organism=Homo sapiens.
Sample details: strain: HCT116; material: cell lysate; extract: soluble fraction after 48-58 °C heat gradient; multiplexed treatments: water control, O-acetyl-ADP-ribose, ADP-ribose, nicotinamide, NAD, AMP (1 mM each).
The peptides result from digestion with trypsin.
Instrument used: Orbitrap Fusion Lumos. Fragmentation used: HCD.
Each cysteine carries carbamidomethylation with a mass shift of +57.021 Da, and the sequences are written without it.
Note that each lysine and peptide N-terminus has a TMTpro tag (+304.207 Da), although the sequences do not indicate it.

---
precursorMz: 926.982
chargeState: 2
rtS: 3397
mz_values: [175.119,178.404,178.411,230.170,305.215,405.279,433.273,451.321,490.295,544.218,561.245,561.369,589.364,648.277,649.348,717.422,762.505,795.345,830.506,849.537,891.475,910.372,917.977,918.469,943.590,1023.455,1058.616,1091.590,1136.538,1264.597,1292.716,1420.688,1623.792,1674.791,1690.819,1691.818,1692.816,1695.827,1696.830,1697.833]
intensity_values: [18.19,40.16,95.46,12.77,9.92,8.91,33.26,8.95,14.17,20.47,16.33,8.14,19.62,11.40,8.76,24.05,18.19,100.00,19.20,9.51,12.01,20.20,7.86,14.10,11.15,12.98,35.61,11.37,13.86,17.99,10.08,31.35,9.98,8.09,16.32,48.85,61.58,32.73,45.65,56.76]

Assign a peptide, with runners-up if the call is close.
QGVQLIDFSPCER (99%)

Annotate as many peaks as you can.
175.119: y1 +R
561.245: y4 +PCE
648.277: y5 +S
795.345: y6 +F
910.372: y7 +D
1023.455: y8 +I
1136.538: y9 +L
1264.597: y10 +Q
1420.688: y12 +GV
433.273: b1 +Q
490.295: b2 +G
589.364: b3 +V
717.422: b4 +Q
830.506: b5 +L
943.590: b6 +I
1058.616: b7 +D
1292.716: b9 +FS
544.218: y4-NH3
405.279: a1
561.369: a3
917.977: precursor-H2O(2+)
918.469: precursor-NH3(2+)
305.215: whole tag

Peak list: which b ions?
b1, b2, b3, b4, b5, b6, b7 and b9.

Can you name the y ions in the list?
y1, y4, y5, y6, y7, y8, y9, y10 and y12.

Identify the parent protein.
Eukaryotic translation initiation factor 3 subunit B (EIF3B, P55884), residues 374 to 386.